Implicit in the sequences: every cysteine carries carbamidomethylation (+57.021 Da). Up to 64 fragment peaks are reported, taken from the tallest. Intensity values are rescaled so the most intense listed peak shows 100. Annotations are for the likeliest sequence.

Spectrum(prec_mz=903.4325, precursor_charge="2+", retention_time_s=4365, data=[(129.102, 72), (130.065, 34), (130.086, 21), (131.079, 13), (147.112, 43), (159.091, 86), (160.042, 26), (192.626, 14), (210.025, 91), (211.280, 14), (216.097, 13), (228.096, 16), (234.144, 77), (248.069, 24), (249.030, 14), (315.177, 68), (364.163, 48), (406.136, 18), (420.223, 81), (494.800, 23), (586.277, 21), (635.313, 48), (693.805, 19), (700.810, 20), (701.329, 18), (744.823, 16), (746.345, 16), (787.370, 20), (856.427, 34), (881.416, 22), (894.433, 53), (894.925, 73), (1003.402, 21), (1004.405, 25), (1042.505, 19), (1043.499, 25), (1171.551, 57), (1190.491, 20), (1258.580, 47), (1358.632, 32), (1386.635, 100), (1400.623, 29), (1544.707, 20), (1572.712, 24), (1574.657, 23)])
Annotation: 1386.635 b13, 159.091 immonium W, 420.223 y3, 234.144 y2, 894.925 precursor-NH3^2+, 129.102 y1-H2O, 315.177 b3, 1171.551 b11, 635.313 y5, 1258.580 b12, 147.112 y1, 856.427 b9, 1358.632 a13, 1572.712 b14, 586.277 b11^2+, 130.086 y1-NH3, 1042.505 b10, 746.345 y13^2+, 216.097 internal SQ, 131.079 a2
ID: SARPQTGGTWESQWSK, 0.99
Mods: none | Molecular formula: C78H116N24O26 | Calculated mass: 1804.8493 Da | Error: +0.7 ppm | Intensity explained: 59% | Backbone bonds with an ion: 8 of 15 | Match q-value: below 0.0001 | Species: Homo sapiens | Measured neutral mass: 1804.850 Da | Order taken from the database: S1-R3, P4-T9

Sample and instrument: Species listed for the study: Homo sapiens and Mus musculus. Protease used: trypsin. Mass spectrometer used: Q Exactive.